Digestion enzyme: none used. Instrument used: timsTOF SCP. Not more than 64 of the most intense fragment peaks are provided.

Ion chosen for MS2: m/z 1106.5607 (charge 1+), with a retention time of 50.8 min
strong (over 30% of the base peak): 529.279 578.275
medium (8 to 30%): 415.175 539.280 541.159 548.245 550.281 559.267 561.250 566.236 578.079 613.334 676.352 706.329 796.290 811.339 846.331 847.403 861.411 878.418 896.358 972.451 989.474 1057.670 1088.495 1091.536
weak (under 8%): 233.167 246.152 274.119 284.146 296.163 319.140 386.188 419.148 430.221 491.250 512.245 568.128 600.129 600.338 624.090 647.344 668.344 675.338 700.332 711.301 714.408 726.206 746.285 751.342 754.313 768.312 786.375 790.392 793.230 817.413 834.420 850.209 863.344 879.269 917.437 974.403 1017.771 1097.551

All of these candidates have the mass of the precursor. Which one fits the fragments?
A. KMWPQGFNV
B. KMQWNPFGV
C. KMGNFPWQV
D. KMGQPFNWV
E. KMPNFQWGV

C. The b and y ions that match come to 2 for A, 2 for B, 9 for C, 3 for D and 2 for E.

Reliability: near certain, 99%
Fragment matches: 246.152 y2 | 529.279 y4 | 676.352 y5 | 790.392 y6 | 847.403 y7 | 578.275 b5 | 675.338 b6 | 861.411 b7 | 989.474 b8 | 512.245 y4-17 | 561.250 b5-17 | 972.451 b8-17 | 550.281 a5 | 647.344 a6 | 284.146 int PW | 319.140 int GNF | 559.267 int FPWQ